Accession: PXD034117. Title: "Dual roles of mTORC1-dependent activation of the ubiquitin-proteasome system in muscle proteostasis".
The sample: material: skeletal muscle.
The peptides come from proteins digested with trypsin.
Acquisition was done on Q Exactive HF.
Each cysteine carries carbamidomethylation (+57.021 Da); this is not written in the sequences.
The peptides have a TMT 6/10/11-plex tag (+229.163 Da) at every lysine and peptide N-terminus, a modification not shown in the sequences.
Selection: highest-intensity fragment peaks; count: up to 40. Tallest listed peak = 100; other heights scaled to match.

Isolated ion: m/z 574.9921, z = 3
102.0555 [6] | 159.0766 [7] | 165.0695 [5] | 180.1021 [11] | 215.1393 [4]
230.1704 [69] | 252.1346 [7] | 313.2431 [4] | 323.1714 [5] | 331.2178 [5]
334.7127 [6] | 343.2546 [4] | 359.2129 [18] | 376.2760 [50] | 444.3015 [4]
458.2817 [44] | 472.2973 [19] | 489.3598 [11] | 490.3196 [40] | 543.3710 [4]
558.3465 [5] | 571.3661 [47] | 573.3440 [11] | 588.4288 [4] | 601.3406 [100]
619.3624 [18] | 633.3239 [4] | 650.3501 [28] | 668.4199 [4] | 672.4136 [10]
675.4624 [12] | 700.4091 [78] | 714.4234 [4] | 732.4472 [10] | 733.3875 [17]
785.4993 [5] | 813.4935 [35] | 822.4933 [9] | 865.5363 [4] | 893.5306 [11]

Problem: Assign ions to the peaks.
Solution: 601.3406 = b3, 700.4091 = b4, 230.1704 = whole tag, 376.2760 = y1, 490.3196 = y2, 813.4935 = b5, 650.3501 = y3, 472.2973 = b2, 359.2129 = b1, 733.3875 = y4-CH4SO, 573.3440 = a3, 672.4136 = a4, 102.0555 = immonium E, 785.4993 = a5, 331.2178 = a1, 444.3015 = a2, 633.3239 = y3-NH3

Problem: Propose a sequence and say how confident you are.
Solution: {"ELEVLLM[Oxidation]CNK": "near certain"}
Another precursor seems to contribute: IDIPPGAVLENK, 3+, precursor 575.35. Ions: 458.2817 = b2, 571.3661 = b3, 619.3624 = y3, 668.4199 = b4, 732.4472 = y4, 822.4933 = b6, 893.5306 = b7